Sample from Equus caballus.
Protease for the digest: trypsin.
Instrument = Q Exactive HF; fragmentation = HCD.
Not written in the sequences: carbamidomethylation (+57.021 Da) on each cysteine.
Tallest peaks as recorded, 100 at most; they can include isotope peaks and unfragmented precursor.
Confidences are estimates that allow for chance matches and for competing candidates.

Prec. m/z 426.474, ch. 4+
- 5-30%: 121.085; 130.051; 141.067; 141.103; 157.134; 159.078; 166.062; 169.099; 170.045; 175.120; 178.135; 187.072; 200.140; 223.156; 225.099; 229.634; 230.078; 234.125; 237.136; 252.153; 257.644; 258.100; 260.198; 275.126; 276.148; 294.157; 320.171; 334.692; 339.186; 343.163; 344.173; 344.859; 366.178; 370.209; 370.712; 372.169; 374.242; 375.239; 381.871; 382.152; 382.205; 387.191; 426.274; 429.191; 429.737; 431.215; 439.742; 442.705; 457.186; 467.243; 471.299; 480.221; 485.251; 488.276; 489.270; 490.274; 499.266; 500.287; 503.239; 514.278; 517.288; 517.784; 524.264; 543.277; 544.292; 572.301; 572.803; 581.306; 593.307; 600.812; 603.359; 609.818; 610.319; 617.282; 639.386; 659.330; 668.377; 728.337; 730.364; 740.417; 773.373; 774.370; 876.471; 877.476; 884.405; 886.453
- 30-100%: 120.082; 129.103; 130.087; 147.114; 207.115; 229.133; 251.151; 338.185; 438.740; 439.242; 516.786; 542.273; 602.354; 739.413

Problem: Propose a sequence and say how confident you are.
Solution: {"LHSFGEGVHHLDNLK": "secure, 99%"}

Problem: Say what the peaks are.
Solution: immonium F (120.082); immonium F isotope (121.085); y1-H2O+ (129.103); y1-NH3+ (130.087); y1+ (147.114); int(GE-CO) (159.078); int(GE) (187.072); a2+ (223.156); int(HS) (225.099); int(DN) (230.078); b4-H2O++ (234.125); int(VH) (237.136); b2+ (251.151); b2+ isotope (252.153); y2+ (260.198); int(HH) (275.126); int(GVH) (294.157); b3-H2O+ (320.171); b3+ (338.185); b3+ isotope (339.186); int(LDN) (343.163); y9+++ (344.859); int(HLD) (366.178); y6++ (370.209); y6++ isotope (370.712); int(HSF) (372.169); y3+ (374.242); int(HSFG) (429.191); y7-H2O++ (429.737); int(GVHH) (431.215); y7++ (438.740); y7++ isotope (439.242); y7++ 2nd isotope (439.742); b4-H2O+ (467.243); int(HLDN) (480.221); b4+ (485.251); y8++ (488.276); y4+ (489.270); y4+ isotope (490.274); int(HHLD) (503.239); a5+ (514.278); y9++ (516.786); y9++ isotope (517.288); b5-H2O+ (524.264); b5+ (542.273); b5+ isotope (543.277); y10-H2O++ (572.301); y10-H2O++ isotope (572.803); y10++ (581.306); y11-H2O++ (600.812); y5+ (602.354); y5+ isotope (603.359); y11++ (609.818); y11++ isotope (610.319); b7+ (728.337); y6+ (739.413); y6+ isotope (740.417); y7+ (876.471); y7+ isotope (877.476)

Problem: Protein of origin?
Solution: Hemoglobin subunit beta (HBB, P02062), residues 68 to 82 (shared; other genes: 1).

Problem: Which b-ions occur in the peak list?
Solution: b2, b3, b4, b5 and b7.

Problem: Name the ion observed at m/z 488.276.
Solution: Peak at m/z 488.276, assigned y8++: the last 8 residues (VHHLDNLK), charge 2+.